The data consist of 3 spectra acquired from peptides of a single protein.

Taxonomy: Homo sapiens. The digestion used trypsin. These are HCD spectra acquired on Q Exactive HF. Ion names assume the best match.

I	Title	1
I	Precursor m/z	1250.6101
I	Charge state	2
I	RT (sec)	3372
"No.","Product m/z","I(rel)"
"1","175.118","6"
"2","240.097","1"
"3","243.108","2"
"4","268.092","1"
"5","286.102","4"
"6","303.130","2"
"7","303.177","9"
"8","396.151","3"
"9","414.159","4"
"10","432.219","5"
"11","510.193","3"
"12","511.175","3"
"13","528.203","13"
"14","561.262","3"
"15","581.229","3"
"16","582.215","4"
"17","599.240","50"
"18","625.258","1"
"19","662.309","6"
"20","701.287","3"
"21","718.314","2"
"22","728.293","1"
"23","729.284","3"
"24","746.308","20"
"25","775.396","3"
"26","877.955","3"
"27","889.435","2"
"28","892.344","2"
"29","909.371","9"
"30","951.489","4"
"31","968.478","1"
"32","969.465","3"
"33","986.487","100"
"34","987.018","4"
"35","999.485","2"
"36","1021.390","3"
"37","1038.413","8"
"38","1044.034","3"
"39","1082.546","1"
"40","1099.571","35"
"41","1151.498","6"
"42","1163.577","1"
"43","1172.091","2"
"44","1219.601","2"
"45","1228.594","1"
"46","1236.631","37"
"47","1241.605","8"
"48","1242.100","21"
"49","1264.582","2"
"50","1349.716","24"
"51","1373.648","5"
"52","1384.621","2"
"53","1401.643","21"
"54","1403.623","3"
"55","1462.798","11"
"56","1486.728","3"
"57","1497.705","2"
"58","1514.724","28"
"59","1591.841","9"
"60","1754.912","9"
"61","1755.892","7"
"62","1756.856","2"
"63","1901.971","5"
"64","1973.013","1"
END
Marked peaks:
175.118	y1 +R
303.177	y2 +Q
432.219	y3 +E
561.262	y4 +E
662.309	y5 +T
775.396	y6 +L
889.435	y7 +N
986.487	y8 +P
1099.571	y9 +L
1236.631	y10 +H
1349.716	y11 +L
1462.798	y12 +I
1591.841	y13 +E
1754.912	y14 +Y
877.955	y14^2
1901.971	y15 +F
951.489	y15^2
1973.013	y16 +A
1044.034	y17^2 +N
1172.091	y19^2 +QQ
286.102	b2 +(fo)-EQ
414.159	b3 +Q
528.203	b4 +N
599.240	b5 +A
746.308	b6 +F
909.371	b7 +Y
1038.413	b8 +E
1151.498	b9 +I
1264.582	b10 +L
1401.643	b11 +H
1514.724	b12 +L
968.478	y8-18
969.465	y8-17
1082.546	y9-17
1219.601	y10-17
1163.577	y19-17^2
268.092	b2-18
396.151	b3-18
510.193	b4-18
511.175	b4-17
581.229	b5-18
582.215	b5-17
728.293	b6-18
729.284	b6-17
892.344	b7-17
1021.390	b8-17
1384.621	b11-17
1497.705	b12-17
718.314	a6
1373.648	a11
1486.728	a12
1241.605	parent-18^2
1242.100	parent-17^2
243.108	int. QN
Sequence: (fo)-EQQNAFYEILHLPNLTEEQR
Certainty: 85%
Runners-up: something else (15%)

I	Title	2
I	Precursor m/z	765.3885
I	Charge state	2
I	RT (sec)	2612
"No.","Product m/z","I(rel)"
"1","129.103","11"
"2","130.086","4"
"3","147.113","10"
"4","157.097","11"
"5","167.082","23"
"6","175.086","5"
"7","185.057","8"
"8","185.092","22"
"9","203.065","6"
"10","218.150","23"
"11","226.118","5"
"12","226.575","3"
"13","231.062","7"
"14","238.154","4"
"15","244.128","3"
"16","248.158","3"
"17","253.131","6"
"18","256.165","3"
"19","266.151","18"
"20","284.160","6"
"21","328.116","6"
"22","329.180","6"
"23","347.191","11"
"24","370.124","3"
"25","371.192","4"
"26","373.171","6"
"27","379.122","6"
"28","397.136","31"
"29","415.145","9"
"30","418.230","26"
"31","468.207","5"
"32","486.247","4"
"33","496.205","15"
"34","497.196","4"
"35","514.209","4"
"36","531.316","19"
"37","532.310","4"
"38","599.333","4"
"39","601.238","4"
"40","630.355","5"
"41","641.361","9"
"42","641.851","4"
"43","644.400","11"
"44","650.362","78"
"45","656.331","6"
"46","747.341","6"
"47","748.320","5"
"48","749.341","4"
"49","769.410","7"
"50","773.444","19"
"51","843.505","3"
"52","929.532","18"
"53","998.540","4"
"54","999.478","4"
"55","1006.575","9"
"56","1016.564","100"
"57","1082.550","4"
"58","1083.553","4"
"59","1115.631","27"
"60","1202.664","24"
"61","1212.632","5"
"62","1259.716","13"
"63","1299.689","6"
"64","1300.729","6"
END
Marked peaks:
147.113	y1 +K
218.150	y2 +A
347.191	y3 +E
418.230	y4 +A
531.316	y5 +L
644.400	y6 +I
773.444	y7 +E
929.532	y8 +K(fo)
1016.564	y9 +S
1115.631	y10 +V
1202.664	y11 +S
650.362	y12^2 +P
231.062	b2 +DD
328.116	b3 +P
415.145	b4 +S
129.103	y1-18
130.086	y1-17
329.180	y3-18
641.361	y12-18^2
641.851	y12-17^2
397.136	b4-18
496.205	b5-18
203.065	a2
157.097	int. PS-28
167.082	int. PS-18
185.092	int. PS
226.118	int. SK(fo)-18
244.128	int. SK(fo)
266.151	int. PSV-18
284.160	int. PSV
371.192	int. PSVS
373.171	int. SK(fo)E
656.331	int. PSVSK(fo)E
Sequence: DDPSVSK(fo)EILAEAK
Certainty: 90%

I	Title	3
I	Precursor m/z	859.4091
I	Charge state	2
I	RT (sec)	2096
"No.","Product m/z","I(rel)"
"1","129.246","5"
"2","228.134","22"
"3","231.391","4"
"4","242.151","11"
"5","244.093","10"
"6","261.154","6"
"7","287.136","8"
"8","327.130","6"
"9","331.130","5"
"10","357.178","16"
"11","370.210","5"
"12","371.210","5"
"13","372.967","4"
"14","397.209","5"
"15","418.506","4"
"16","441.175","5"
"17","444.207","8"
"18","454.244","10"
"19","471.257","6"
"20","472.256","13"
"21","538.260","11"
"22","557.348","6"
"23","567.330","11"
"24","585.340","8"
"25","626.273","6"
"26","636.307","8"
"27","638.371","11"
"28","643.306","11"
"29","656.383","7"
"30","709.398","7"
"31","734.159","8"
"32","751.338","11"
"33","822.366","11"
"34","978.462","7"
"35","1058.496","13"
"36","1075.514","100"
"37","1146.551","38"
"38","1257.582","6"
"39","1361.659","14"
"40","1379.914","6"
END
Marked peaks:
261.154	y2 +NK
636.307	y5 +NNF
751.338	y6 +D
822.366	y7 +A
978.462	y8 +K(fo)
1075.514	y9 +P
538.260	y9^2
1146.551	y10 +A
1361.659	y12 +SQ
228.134	b2 +LN
357.178	b3 +E
444.207	b4 +S
643.306	b6 +QA
1058.496	y9-17
1257.582	y11-17
626.273	b6-17
244.093	int. NE
287.136	int. SQA
Sequence: LNESQAPK(fo)ADNNFNK
Certainty: 90%

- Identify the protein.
  Immunoglobulin G-binding protein A (spa, P38507, Staphylococcus aureus).

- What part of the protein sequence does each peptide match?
  LNESQAPKADNNFNK (146-160), EQQNAFYEILHLPNLTEEQR (277-296), DDPSVSKEILAEAK (305-318).

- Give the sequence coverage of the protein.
  49 of 508 residues (10%).